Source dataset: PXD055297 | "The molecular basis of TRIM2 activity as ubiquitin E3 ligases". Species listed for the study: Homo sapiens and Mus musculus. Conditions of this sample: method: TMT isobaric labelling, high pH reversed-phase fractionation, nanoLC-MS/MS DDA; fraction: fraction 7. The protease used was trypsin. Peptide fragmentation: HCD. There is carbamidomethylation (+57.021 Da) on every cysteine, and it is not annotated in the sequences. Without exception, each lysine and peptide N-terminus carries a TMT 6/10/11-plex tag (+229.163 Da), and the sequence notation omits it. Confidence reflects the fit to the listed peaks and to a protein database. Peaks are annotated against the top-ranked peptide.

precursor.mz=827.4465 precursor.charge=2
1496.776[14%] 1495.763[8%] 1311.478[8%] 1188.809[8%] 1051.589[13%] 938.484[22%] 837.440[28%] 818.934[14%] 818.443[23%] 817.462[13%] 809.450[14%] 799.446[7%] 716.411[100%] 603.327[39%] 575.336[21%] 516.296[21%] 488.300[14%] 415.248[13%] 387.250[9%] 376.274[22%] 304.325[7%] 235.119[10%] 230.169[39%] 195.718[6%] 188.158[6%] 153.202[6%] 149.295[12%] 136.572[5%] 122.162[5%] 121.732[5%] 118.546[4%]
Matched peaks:
376.27  y1
716.41  y4
817.46  y5
415.25  b2
516.30  b3
603.33  b4
837.44  b6
938.48  b7
799.45  y5-H2O
387.25  a2
488.30  a3
575.34  a4
818.44  prec-H2O^2
818.93  prec-NH3^2
235.12  int PH
230.17  tag ion
Likeliest peptide: GQTSPHTPNEK [0.90]
Modifications: only the fixed ones
Molecular formula: C65[13C]8H118N18[15N]2O23
Monoisotopic mass: 1652.8888 Da
Error: -6.2 ppm
Share of listed intensity explained: 77%
Bonds covered: 6 of 10
Measured neutral mass: 1652.878 Da
Residues the ladder does not order: G1-Q2, P5-H6, P8-E10